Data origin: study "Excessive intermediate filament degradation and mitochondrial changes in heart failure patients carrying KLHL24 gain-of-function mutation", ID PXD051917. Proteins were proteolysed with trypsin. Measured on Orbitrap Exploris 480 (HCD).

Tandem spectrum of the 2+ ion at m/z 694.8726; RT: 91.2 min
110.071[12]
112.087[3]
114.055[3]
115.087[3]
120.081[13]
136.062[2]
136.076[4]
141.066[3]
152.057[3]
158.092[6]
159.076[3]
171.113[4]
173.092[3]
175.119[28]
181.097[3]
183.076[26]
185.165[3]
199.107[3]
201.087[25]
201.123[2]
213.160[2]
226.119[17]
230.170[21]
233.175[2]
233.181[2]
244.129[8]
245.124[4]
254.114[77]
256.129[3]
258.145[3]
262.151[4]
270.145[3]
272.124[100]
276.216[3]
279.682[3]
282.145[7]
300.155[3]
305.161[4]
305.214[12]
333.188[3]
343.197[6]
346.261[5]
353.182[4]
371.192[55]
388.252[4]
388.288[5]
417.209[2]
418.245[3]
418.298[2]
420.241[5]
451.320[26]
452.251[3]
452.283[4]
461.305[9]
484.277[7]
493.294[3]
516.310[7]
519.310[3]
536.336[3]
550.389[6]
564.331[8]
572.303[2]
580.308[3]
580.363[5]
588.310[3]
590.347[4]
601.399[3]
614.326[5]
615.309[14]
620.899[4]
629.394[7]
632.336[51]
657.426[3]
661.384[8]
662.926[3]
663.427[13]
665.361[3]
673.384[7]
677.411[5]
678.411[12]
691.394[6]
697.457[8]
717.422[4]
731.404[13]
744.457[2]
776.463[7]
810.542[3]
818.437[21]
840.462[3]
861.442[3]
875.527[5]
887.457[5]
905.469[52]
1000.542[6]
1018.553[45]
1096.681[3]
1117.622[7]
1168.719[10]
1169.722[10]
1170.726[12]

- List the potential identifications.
  1. (ac)-ASAVLSSVPTTASR	99%

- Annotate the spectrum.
  b3	272.124
b3-18	254.114
b4	371.192
y9	905.469
y6	632.336
y10	1018.553
y1	175.119
b2-18	183.076
b2	201.087
y8	818.437
y6-17	615.309
y7	731.404
a3	244.129
y11	1117.622
b5	484.277
int PTT-18	282.145
y10-18	1000.542
a4	343.197
y1-17	158.092
y9-18	887.457
y6-18	614.326
y2	262.151
y2-17	245.124
b4-18	353.182
int AV	171.113
y3	333.188
R-17 immonium	112.087
int SAV	258.145
int PT	199.107
a2	173.092
int PTT	300.155
int SA-18	141.066
int SA	159.076
int PT-18	181.097
int VL-28	185.165
b1	114.055
int LS	201.123
int VL	213.160
y4-17	417.209

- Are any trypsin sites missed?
  It has none.

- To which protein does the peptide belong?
  G kinase-anchoring protein 1 (GKAP1, Q5VSY0), residues 2 to 15.

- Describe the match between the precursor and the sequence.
  Taking 694.8726 as the calculated m/z, the error equals 0.0 ppm.